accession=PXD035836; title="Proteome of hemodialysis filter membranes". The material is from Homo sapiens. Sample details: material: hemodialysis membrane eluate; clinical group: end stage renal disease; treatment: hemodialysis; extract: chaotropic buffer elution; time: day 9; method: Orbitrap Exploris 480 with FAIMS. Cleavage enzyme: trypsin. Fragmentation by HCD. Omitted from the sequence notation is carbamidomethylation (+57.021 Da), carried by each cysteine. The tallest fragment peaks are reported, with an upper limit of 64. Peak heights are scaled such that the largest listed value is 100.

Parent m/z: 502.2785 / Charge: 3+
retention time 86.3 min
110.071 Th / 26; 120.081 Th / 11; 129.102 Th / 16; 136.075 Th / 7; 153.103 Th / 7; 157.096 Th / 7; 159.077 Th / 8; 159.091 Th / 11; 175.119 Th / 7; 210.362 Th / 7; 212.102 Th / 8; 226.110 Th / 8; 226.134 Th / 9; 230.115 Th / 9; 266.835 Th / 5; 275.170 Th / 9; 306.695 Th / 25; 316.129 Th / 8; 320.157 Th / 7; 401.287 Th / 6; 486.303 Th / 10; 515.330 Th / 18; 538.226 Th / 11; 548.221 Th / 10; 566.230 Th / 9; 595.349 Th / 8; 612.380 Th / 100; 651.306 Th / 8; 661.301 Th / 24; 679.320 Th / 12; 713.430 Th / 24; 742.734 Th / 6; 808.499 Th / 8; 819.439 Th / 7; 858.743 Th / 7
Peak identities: 175.12: y1 +R, 401.29: y3 +IL, 515.33: y4 +N, 612.38: y5 +P, 306.70: y5^2+, 713.43: y6 +T, 595.35: y10^2+, 316.13: b3 +SPM, 566.23: b5 +YS, 679.32: b6 +I, 808.50: y7-H2O, 548.22: b5-H2O, 661.30: b6-H2O, 157.10: a2, 212.10: internal PN, 136.08: immonium Y
Best hit: SPMYSIITPNILR
ID confidence: 99%
Mods: none | Molecular formula: C68H113N17O19S | Precursor mass error: +1.2 ppm | Bonds covered: 8 of 12 | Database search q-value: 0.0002 | Protein: Complement C3 (C3, P01024) | Position in protein: 23-35 | Observed mass: 1503.814 Da | Peptide ends: one end was not made by the enzyme | Residues the ladder does not order: S1-M3, Y4-S5